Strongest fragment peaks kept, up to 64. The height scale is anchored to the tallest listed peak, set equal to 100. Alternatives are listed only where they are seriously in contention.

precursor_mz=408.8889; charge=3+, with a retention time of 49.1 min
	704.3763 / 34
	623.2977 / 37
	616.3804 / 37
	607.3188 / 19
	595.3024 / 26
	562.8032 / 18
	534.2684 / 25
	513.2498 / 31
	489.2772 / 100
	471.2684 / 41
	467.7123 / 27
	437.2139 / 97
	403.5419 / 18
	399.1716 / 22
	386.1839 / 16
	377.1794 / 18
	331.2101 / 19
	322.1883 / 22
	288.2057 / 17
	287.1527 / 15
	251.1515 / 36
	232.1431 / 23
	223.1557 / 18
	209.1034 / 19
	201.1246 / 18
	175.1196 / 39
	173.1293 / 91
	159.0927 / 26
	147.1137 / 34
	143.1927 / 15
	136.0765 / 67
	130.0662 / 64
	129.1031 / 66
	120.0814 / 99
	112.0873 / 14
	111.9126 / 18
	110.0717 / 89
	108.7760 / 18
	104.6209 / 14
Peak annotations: y(1) at 175.1196 | y(2) at 232.1431 | y(3) at 331.2101 | y(5) at 489.2772 | b(2) at 251.1515 | b(3) at 322.1883 | b(4) at 437.2139 | b(5) at 623.2977 | y(5)-H2O at 471.2684 | a(2) at 223.1557 | a(5) at 595.3024 | imm H at 110.0717 | imm R-NH3 at 112.0873 | imm W at 159.0927
Ranked matches:
1) HLADWLGTVGR (99%)
Precursor error: +3.1 ppm | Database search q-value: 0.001 | Species: Saccharomyces cerevisiae | Stretches of unproven order: H1-L2, G7-T8

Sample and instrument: The biological source of the sample is Saccharomyces cerevisiae. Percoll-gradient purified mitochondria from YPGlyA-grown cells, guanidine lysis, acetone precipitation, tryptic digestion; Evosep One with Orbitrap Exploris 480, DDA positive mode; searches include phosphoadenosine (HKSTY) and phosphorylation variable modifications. The sample: material: mitochondria; genotype: fmp40 deletion; method: Orbitrap Exploris 480, DDA positive mode. Cleaved with trypsin. The spectra were recorded with HCD fragmentation.